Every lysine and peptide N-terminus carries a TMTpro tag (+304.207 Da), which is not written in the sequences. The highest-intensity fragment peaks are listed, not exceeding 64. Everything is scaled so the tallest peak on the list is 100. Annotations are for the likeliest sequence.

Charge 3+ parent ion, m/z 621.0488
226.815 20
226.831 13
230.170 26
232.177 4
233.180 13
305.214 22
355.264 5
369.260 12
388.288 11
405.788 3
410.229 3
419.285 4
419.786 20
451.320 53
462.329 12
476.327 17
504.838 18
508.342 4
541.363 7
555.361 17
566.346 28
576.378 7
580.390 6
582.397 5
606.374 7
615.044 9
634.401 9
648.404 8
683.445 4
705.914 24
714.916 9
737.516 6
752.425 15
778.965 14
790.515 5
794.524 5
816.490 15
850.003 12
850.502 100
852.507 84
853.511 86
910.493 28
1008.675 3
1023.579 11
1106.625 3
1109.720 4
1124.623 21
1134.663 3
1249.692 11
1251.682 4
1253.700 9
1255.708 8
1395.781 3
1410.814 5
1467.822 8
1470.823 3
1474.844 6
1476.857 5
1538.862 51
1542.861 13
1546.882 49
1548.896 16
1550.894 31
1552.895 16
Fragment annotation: y1+ +K (451.320) | y2+ +D (566.346) | y3+ +W (752.425) | y5+ +GT (910.493) | y6+ +L (1023.579) | y7+ +T (1124.623) | b1+ +K (737.516) | b1++ (369.260) | b2++ +T (419.786) | b3++ +L (476.327) | b4+ +G (1008.675) | b4++ (504.838) | b5+ +T (1109.720) | b5++ (555.361) | b6++ +W (648.404) | b7+ +D (1410.814) | b7++ (705.914) | y7-H2O+ (1106.625) | p-H2O+++ (615.044) | cleaved tag (305.214)
First choice: KTLGTWDK
Confidence in the match: 99%
Calculated mass: 1860.1291 Da
Precursor mass error: -2.4 ppm
Bond coverage: 7 of 7
Source protein: Cytosol aminopeptidase (pepA, Q6MK58)
Species: Bdellovibrio bacteriovorus
Observed mass: 1860.125 Da

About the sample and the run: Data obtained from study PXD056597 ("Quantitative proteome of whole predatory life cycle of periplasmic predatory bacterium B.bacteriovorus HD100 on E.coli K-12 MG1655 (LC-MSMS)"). The sample was sourced from Bdellovibrio bacteriovorus HD100. Recorded for this sample: strain: HD100 and K-12 MG1655; material: cell pellet; genotype: wild type; medium: Ca/HEPES buffer. Enzymatic digestion was performed using trypsin. Instrument | Orbitrap Fusion Lumos.